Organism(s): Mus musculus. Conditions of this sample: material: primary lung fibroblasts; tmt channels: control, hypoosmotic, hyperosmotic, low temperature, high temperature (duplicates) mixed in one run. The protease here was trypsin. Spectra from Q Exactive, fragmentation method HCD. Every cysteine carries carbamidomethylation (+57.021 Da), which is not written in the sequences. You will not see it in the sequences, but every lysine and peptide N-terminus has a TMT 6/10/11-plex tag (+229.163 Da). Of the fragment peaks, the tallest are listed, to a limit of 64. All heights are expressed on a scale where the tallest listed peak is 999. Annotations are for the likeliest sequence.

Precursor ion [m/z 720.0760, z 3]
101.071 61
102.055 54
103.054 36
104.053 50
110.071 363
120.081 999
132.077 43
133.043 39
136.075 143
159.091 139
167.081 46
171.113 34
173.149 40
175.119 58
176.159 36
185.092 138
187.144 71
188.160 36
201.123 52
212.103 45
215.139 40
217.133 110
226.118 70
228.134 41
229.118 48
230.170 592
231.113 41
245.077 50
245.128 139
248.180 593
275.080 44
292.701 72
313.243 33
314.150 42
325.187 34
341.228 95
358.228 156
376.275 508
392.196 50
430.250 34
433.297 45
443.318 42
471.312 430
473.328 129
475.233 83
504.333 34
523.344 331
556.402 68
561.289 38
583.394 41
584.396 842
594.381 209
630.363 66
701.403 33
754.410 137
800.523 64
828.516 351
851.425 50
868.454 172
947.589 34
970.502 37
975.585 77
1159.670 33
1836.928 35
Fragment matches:
y1: 376.275
y2: 523.344
y3: 594.381
y4: 754.410
y5: 868.454
b1: 358.228
b2: 471.312
b3: 584.396
b5: 828.516
b6: 975.585
y5-NH3: 851.425
b8-H2O: 1159.670
a2: 443.318
a3: 556.402
a5: 800.523
a6: 947.589
int TL-CO: 187.144
int TL: 215.139
int PF-CO: 217.133
int LN: 228.134
int PF: 245.128
int NC: 275.080
int PFF: 392.196
imm. Q: 101.071
imm. F: 120.081
imm. C(cam): 133.043
tag ion: 230.170
Sequence: QLIPFFTTLNCAFK [0.99]
Mods: only the fixed ones
Calculated monoisotopic mass: 2157.2062 Da
Backbone bonds with an ion: 10 of 13
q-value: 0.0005
Taxon: Mus musculus
Precursor neutral mass: 2157.206 Da